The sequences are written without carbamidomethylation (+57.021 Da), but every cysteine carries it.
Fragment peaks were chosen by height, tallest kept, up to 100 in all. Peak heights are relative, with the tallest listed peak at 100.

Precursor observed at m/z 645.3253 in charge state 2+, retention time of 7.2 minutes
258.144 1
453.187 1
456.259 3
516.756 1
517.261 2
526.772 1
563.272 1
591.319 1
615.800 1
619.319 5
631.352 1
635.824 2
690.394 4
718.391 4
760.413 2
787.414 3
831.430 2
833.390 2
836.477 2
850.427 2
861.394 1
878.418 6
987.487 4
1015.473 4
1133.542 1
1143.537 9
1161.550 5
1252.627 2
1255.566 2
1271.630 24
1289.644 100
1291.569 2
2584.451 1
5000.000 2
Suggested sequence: RDLAYVCHQK
Assignment confidence: 99%
Chemical formula: C55H88N18O16S; Monoisotopic mass: 1288.6346 Da; Cleavages seen: 7 of 9; Residues the ladder does not order: D2-A4
Fragment ions: 258.144 is y2-NH3, 456.259 is b4, 563.272 is b9-H2O++, 619.319 is b5, 690.394 is a6, 718.391 is b6, 850.427 is a7, 861.394 is b7-NH3, 878.418 is b7, 987.487 is a8, 1015.473 is b8, 1133.542 is y9, 1143.537 is b9, 1289.644 is precursor

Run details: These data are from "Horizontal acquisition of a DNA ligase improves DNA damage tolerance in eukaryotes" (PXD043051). Material from Adineta vaga was analysed. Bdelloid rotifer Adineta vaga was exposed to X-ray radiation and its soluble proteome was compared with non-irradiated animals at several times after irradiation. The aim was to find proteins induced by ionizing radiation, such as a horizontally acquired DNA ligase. Experimental condition: material: whole animal soluble protein extract. Protein digestion was performed with trypsin. For these measurements the instrument was timsTOF Pro.